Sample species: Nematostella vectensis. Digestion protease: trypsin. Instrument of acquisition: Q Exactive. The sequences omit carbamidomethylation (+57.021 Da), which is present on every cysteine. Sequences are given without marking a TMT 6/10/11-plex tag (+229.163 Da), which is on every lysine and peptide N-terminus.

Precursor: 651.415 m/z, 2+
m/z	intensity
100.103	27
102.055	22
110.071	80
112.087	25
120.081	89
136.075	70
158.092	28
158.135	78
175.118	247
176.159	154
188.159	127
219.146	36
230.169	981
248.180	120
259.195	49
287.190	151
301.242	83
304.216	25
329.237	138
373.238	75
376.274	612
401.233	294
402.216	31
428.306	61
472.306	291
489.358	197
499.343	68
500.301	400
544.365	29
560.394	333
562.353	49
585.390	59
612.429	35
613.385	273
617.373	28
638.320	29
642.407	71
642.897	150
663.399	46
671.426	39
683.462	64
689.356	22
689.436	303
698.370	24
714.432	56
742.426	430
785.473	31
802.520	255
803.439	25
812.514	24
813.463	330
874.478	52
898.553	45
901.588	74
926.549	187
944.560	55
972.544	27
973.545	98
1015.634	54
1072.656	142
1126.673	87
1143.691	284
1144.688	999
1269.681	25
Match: GNVIEALK
Certainty: very strong
Share of listed intensity explained: 61%; Backbone bonds with an ion: 7 of 7; Organism: Nematostella vectensis; Order not fixed by the main ion series: none
Fragment assignments: 230.169: intact tag, 376.274: y1, 742.426: b5, 500.301: b3, 560.394: y3, 813.463: b6, 689.436: y4, 401.233: b2, 472.306: a3, 613.385: b4, 802.520: y5, 489.358: y2, 926.549: b7, 287.190: b1, 642.897: precursor-NH3 2+, 373.238: a2, 901.588: y6, 642.407: precursor-H2O 2+, 585.390: a4, 714.432: a5, 1015.634: y7, 259.195: a1, 898.553: a7, 671.426: y4-H2O, 785.473: a6, 102.055: E immonium